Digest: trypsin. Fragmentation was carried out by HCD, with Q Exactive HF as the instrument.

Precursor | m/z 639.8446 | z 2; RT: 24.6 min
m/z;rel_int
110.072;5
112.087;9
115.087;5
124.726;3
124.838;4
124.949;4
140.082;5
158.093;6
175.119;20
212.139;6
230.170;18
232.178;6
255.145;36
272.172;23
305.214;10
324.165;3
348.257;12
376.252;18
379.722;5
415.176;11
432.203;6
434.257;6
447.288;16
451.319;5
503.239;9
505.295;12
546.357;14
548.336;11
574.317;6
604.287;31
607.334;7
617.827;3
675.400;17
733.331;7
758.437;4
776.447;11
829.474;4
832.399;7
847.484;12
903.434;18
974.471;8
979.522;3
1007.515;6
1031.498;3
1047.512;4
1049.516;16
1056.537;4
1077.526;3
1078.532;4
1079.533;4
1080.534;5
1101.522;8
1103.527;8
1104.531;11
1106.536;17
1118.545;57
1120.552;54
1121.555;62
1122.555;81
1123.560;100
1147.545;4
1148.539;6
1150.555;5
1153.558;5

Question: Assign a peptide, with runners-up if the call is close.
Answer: [TMTpro]-AAVETAC[Carbamidomethyl]PR
Match probability: 99%

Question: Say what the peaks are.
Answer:
112.087  immonium R-NH3
158.093  y1-NH3
175.119  y1
255.145  y2-NH3
272.172  y2
305.214  intact tag
348.257  a1
376.252  b1
415.176  y3-NH3
432.203  y3
447.288  b2
503.239  y4
546.357  b3
604.287  y5
675.400  b4
733.331  y6
758.437  b5-H2O
776.447  b5
829.474  b6-H2O
832.399  y7
847.484  b6
903.434  y8
979.522  a7
1007.515  b7

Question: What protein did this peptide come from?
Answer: Peroxidase 32 (PER32, Q9LHB9), residues 114 to 122 (not unique: other genes encoding it, 2).